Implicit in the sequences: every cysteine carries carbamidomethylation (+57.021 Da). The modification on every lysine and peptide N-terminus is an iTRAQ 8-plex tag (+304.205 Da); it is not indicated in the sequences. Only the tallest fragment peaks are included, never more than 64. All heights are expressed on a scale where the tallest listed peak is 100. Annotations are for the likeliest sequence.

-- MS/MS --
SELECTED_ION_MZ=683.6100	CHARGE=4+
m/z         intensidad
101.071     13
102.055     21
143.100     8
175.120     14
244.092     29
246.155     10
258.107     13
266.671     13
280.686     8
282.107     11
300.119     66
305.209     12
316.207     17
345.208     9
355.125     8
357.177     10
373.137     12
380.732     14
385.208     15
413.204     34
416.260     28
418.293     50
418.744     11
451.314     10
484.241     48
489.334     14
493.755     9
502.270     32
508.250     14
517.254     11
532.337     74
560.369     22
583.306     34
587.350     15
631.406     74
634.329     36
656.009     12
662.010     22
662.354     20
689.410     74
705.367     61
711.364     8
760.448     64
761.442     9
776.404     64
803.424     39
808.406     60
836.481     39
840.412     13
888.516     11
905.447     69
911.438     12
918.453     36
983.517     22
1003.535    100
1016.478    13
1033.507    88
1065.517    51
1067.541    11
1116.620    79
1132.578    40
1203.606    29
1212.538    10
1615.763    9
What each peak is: y1 at 175.12; y2 at 246.16; y4 at 416.26; y5 at 634.33; y6 at 705.37; y7 at 776.40; y8 at 905.45; y9 at 1033.51; y9++ at 517.25; y10 at 1132.58; y11 at 1203.61; y15++ at 808.41; b1 at 418.29; b2 at 532.34; b3 at 631.41; b4 at 760.45; b5 at 888.52; b6 at 1003.54; b7 at 1116.62; y9-NH3 at 1016.48; y9-H2O++ at 508.25; internal QD at 244.09; internal EQ at 258.11; internal PSD-H2O at 282.11; internal PSD at 300.12; internal EQD-H2O at 355.13; internal VEQ at 357.18; internal EQD at 373.14; internal DLPS at 413.20; internal PSDLA at 484.24; internal PSDLAV at 583.31; Q immonium at 101.07; E immonium at 102.06
ID: INVEQDLPSDLAVQEAAW[+31.9898]GLAR
ID confidence: very likely, 90%
Elemental formula: C112[13C]7H191N32[15N]O40
Calculated mass: 2730.4131 Da
Backbone bonds with an ion: 17 of 21
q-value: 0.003
Protein: Fructose-bisphosphate aldolase (PTTT1_LOCUS32961, A0A8J9TRB0)
Protein positions: 96-117
Order not fixed by the main ion series: P8-L11, G19-L20

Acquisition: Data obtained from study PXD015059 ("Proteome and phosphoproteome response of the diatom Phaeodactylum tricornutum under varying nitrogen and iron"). Source organism: Phaeodactylum tricornutum. Conditions of this sample: material: cells. Digestion was done with trypsin. Instrument for these spectra: LTQ Orbitrap Velos.